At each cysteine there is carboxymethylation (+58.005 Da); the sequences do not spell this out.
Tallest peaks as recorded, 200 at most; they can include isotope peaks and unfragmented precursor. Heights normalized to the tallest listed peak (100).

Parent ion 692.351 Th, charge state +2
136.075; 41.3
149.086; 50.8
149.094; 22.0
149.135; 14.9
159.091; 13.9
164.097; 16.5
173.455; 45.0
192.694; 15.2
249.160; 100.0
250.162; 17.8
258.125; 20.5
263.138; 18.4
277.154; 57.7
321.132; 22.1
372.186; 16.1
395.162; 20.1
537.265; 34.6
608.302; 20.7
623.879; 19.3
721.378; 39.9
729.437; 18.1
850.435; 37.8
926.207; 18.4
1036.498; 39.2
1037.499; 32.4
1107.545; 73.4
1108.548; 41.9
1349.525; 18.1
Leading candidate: LYAWELAFQDK
Confidence in the match: 0.99
Modifications: none
Monoisotopic mass: 1382.6871 Da
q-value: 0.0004
Protein match: Multidrug resistance-associated protein 1 (Abcc1, O35379)
Position in protein: 518-528
Organism: Mus musculus
Order taken from the database: L1-Y2, F8-K11
Fragment ions:
- Imm-Y, 136.08
- Imm-W, 159.09
- a2, 249.16
- a2 13C, 250.16
- internal AW, 258.13
- b2, 277.15
- y3-H2O, 372.19
- y4, 537.27
- y5, 608.30
- y6, 721.38
- y7, 850.44
- y8, 1036.50
- y8 13C, 1037.50
- y9, 1107.55
- y9 13C, 1108.55

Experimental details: The sample was sourced from Mus musculus. For digestion, trypsin was used. For these measurements the instrument was Orbitrap Fusion.